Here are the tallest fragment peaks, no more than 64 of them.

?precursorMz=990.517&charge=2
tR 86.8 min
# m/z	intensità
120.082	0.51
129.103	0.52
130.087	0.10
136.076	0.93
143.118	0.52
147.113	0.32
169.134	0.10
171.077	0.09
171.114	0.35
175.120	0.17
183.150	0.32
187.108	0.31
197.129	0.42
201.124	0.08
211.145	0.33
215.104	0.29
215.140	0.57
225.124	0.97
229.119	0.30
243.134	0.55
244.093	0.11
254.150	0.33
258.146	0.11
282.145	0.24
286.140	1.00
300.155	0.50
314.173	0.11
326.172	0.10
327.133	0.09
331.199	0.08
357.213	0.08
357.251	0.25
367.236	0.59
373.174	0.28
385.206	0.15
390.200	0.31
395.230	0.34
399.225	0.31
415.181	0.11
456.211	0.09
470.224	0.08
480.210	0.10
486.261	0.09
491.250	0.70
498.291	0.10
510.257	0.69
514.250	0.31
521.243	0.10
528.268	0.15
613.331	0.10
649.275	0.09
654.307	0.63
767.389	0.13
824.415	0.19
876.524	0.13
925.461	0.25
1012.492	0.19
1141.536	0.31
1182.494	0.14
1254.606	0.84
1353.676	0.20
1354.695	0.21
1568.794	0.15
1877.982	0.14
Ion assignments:
129.10 → y1-H2O
130.09 → y1-NH3
136.08 → immonium Y
143.12 → int(LG-CO)
147.11 → y1
171.11 → int(LG)
187.11 → int(DV-CO)
201.12 → int(ID-CO)
215.10 → int(DV)
215.14 → a2
225.12 → b2-H2O
229.12 → int(ID)
243.13 → b2
244.09 → int(NE)
258.15 → y2-H2O
282.15 → b3-H2O
286.14 → int(GID)
300.16 → b3
314.17 → int(DVV)
373.17 → y3-NH3
385.21 → int(GIDV)
390.20 → y3
395.23 → b4-H2O
399.23 → int(LGID)
491.25 → y4
510.26 → b5-H2O
528.27 → b5
654.31 → y5
767.39 → y6
824.42 → y7
925.46 → y8
1012.49 → y9
1141.54 → y10
1254.61 → y11
1353.68 → y12
Suggested sequence: ELGIDVVIESTGLYTNEK
Conf.: confident
Mods: none; Calculated mass: 1979.0099 Da; Cleavages seen: 14 of 17; Source protein: Glyceraldehyde-3-phosphate dehydrogenase (HMPREF9195_01187, A0AA87NQA6); Precursor neutral mass: 1979.019 Da

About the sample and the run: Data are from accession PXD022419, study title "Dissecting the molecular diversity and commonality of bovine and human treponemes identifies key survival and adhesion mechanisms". Sample conditions: organism: Treponema sp. T19; material: cell pellet. Proteins were proteolysed with trypsin. MS/MS acquired on Q Exactive.